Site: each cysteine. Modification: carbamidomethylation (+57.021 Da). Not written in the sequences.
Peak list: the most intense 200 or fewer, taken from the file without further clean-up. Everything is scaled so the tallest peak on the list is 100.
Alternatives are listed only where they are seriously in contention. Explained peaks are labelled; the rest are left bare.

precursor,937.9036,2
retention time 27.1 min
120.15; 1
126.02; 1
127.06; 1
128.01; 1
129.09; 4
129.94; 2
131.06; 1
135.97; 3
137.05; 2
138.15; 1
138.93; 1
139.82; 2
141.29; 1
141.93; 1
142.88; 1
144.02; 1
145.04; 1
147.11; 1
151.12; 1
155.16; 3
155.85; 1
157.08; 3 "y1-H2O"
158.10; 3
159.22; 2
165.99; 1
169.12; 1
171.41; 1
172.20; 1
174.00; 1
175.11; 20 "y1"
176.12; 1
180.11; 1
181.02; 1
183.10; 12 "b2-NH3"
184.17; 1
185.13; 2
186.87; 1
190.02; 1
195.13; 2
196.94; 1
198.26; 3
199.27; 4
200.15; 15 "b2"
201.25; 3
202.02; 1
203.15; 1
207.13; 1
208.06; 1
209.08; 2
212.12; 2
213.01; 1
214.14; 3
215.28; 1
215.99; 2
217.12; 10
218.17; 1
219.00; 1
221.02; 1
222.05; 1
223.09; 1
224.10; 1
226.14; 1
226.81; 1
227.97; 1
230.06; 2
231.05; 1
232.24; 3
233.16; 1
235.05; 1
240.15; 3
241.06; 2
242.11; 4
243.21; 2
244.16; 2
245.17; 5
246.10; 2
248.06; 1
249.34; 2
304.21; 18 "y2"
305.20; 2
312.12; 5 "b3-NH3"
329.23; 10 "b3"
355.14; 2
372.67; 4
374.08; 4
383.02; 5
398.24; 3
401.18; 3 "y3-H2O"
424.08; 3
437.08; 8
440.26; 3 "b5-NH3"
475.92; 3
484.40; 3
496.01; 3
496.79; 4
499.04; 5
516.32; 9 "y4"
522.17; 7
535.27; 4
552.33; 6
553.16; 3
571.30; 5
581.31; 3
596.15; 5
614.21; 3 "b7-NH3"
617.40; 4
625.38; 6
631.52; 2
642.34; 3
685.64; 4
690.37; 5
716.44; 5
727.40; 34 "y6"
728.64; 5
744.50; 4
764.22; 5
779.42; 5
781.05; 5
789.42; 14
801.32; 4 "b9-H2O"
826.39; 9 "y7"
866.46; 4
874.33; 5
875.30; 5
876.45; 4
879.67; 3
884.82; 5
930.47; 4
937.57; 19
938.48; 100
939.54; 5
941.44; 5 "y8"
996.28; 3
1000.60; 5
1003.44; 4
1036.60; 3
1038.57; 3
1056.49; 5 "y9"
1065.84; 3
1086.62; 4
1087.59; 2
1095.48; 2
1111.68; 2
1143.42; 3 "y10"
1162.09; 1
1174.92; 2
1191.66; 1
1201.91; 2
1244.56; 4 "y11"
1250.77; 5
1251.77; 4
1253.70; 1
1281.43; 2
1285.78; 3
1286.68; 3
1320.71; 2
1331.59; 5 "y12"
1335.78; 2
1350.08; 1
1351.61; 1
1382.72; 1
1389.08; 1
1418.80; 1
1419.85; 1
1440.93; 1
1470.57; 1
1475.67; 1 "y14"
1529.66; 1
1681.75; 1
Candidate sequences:
- AQEAGSSTSDDVPNPDER (very strong, 99%)
Chemical formula: C73H115N23O35 | Precursor error: +0.0 ppm | Share of listed intensity explained: 26% | Bonds covered: 13 of 17 | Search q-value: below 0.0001 | Taxon: Mycolicibacterium smegmatis | Neutral mass: 1873.793 Da | Stretches of unproven order: A1-Q2, G5-S6, P13-N14, P15-D16

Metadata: Sampled organism(s): Mycolicibacterium smegmatis. Cells grown in 7H9 to OD600 0.8, lysed by lysozyme, bead-beating and sonication; proteins run briefly on SDS-PAGE, in-gel trypsin digestion; nanoLC on Orbitrap Fusion, HCD, label-free. The digesting enzyme was trypsin. The instrument was Orbitrap Fusion. The fragment scans are low resolution (about ±0.5 m/z).